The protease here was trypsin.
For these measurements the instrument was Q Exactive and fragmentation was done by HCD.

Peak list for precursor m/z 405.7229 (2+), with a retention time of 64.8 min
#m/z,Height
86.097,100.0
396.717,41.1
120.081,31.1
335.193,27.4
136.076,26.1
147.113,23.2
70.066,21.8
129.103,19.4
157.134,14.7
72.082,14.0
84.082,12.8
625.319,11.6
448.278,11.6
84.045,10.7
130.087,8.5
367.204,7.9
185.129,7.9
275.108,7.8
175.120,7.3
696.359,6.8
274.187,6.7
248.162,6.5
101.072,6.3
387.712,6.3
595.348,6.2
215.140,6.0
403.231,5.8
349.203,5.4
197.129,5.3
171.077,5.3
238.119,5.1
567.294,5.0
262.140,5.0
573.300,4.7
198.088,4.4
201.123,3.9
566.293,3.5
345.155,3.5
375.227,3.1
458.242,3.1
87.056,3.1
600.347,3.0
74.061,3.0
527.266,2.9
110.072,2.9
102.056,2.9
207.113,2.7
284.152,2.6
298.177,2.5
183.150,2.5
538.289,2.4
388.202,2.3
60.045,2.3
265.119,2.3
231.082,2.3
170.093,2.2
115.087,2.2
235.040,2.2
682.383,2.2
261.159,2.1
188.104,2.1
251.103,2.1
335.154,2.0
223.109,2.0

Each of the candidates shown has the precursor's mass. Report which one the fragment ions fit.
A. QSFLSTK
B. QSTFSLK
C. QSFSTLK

A, namely QSFLSTK.

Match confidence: very high
Matched peaks:
mz,ion
60.045,S immonium
74.061,T immonium
84.045,Q-NH3 immonium
84.082,K-NH3 immonium
86.097,L/I immonium
101.072,a1
120.081,F immonium
129.103,y1-H2O
130.087,y1-NH3
147.113,y1
188.104,a2
198.088,b2-H2O
201.123,int LS
248.162,y2
261.159,int FL
298.177,y5^2
335.193,y3
345.155,b3-H2O
396.717,precursor-H2O^2
448.278,y4
458.242,b4-H2O
595.348,y5
682.383,y6
Likely co-fragmented peptide: LASYLDK, 2+, precursor 405.22. Ions: b2 185.129, y2 262.140, y3 375.227, y4 538.289, y5 625.319, y6 696.359